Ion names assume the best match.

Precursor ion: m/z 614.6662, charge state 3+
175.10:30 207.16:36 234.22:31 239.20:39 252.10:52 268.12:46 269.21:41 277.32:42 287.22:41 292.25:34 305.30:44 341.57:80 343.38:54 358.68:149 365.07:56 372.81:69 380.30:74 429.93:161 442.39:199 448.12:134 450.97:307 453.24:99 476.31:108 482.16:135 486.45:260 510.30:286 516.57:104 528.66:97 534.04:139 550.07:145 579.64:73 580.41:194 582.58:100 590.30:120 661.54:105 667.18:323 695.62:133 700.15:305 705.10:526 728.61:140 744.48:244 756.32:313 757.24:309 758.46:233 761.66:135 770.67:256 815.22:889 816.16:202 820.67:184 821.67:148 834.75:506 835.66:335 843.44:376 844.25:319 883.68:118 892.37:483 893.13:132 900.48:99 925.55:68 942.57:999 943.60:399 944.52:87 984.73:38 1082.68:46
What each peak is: 175.10 y1 +R, 252.10 y4^2 +SLQ, 590.30 y5 +S, 942.57 y9, 550.07 y10^2 +R, 667.18 y12^2 +PH, 815.22 y15^2 +PAQ, 510.30 b4, 744.48 b6 +PH, 372.81 b6^2, 900.48 b7 +R, 450.97 b7^2, 770.67 b14^2, 834.75 b15^2 +Q, 925.55 y9-NH3, 534.04 b9-H2O^2, 582.58 b10-H2O^2, 705.10 b13-H2O^2, 761.66 b14-H2O^2, 661.54 y6 or b12-H2O^2, 943.60 y9+i
Proposed peptide: [Carbamidomethyl]-RPAQPHRPSPASSLQR
How sure: low, 40%
Competing matches: RPAQPH[Carbamidomethyl]RPSPASSLQR (very low, 25%)
These differ only in where the modification sits.
Observed mass: 1840.977 Da

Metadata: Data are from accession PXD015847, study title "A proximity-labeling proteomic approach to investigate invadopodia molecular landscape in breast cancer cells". The sample was prepared from Homo sapiens. Sample details: strain: MDA-MB-231; material: cells; extract: avidin pulldown of biotinylated proteins. The proteins were cleaved with trypsin. The instrument in this experiment was LTQ Orbitrap Velos. Fragment tolerance: 0.5 m/z.